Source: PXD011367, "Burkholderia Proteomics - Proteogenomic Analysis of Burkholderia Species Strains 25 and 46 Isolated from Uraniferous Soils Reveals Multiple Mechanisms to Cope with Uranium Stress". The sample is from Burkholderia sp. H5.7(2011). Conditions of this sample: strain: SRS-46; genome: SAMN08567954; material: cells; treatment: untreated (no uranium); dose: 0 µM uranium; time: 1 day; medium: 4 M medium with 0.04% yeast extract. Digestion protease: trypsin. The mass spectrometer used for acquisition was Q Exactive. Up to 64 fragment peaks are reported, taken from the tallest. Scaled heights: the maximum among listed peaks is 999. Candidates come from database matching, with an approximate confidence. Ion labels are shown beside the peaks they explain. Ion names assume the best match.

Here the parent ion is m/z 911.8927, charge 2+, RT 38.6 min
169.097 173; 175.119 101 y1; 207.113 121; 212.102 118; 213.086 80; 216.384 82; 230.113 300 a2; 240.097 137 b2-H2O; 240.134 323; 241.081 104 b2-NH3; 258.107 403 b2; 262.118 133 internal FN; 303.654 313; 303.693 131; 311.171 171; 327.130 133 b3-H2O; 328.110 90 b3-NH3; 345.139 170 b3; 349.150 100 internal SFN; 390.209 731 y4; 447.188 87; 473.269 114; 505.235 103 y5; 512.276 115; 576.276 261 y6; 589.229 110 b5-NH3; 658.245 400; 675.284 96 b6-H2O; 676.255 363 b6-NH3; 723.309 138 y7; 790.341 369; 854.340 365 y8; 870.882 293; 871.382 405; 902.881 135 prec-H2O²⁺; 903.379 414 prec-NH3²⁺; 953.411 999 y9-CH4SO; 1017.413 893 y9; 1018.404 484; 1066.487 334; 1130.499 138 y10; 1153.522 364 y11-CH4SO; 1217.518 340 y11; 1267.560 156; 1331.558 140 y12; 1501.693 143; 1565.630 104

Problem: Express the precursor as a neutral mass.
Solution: With 1.00728 as the proton mass, (m/z − 1.00728) × 2 = 1821.771 Da.

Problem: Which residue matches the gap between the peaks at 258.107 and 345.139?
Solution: Delta = 87.032; match: serine (S) (residue mass 87.032).

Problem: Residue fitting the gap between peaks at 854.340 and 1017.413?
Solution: Gap of 163.073 observed, consistent with residue mass 163.063 for tyrosine (Y).

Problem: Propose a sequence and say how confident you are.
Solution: QESFNSIYMM(ox)ADSGAR 95%

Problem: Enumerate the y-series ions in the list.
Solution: y1, y4, y5, y6, y7, y8, y9, y10, y11 and y12.

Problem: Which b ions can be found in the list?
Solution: b2 and b3.

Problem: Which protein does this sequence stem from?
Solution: DNA-directed RNA polymerase subunit beta' (rpoC, A0A2S8I1R0, Burkholderia cepacia), residues 721 to 736; number of other genes with the same peptide: 1.

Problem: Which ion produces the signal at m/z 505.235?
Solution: The ion y5 accounts for m/z 505.235: the last 5 residues (DSGAR), charge 1+.